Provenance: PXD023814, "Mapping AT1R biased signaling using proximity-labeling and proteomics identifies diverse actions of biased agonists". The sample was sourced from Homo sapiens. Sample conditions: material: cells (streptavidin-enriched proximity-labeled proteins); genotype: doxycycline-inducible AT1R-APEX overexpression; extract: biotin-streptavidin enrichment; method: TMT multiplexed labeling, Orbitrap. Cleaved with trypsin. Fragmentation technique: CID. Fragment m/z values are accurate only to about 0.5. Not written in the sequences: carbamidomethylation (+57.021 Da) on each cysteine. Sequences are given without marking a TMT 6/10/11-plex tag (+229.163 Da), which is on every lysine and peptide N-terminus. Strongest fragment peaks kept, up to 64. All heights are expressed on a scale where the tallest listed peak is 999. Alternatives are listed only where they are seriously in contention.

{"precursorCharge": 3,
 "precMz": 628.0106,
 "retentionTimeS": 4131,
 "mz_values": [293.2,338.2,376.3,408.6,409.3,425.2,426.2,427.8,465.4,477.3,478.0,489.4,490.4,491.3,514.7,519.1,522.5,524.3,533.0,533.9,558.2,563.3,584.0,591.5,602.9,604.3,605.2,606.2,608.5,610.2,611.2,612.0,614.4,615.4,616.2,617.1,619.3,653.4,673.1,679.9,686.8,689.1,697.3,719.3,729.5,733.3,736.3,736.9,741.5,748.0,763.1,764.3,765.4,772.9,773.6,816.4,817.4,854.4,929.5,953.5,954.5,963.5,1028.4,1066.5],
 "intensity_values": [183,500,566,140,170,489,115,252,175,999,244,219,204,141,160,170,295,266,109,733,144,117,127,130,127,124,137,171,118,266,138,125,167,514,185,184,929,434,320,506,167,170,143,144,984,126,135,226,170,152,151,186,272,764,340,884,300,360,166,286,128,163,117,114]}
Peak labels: 338.2 y2, 425.2 y3, 524.3 y4, 653.4 y5, 816.4 y6, 929.5 y7, 465.4 y7++, 514.7 y8++, 741.5 b5, 953.5 b7, 477.3 b7++, 533.9 b8++, 615.4 b9++, 679.9 b10++, 729.5 b11++, 772.9 b12++, 854.4 b6 or b13++, 426.2 y3 iso1, 817.4 y6 iso1, 954.5 b7 iso1
Rank 1: EPN(deam)GLIVLYEVSYR (0.90)
Formula: C84[13C]4H137N18[15N]O26 | Calculated monoisotopic mass: 1881.0087 Da | Error: +0.7 ppm | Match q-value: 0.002 | Protein: Insulin receptor (INSR, P06213) | Position in protein: 876-889 | Residues whose order the peaks leave open: E1-L5, Y13-R14